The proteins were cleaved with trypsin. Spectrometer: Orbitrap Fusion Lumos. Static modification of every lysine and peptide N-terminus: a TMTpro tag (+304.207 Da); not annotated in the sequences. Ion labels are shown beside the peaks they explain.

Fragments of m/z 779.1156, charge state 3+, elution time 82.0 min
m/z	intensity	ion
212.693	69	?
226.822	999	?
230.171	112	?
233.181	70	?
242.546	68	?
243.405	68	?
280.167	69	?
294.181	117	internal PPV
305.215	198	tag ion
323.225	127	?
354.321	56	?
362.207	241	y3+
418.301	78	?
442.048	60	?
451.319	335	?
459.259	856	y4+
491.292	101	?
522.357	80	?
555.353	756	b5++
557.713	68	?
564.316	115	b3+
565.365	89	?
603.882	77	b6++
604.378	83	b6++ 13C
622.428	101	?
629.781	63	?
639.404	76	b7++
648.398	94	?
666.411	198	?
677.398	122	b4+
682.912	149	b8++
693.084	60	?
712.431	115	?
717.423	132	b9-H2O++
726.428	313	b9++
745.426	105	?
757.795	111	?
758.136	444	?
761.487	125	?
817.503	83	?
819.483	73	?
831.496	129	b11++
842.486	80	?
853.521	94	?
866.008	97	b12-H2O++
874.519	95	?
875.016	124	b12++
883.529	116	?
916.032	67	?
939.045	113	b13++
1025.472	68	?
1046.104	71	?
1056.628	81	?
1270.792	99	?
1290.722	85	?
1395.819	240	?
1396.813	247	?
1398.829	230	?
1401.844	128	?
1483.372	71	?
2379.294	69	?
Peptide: GMALKPASSPISQPPVF (confident, 99%)
Modified residues: only the fixed ones
Bond coverage: 11 of 16
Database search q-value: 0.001
Source protein: Putative hydrolase (Bd0978, Q6MP85)
Protein positions: 275-291
Protein's organism: Bdellovibrio bacteriovorus
Peptide ends: one end was not made by the enzyme
Order taken from the database: G1-A3, P10-I11, P15-F17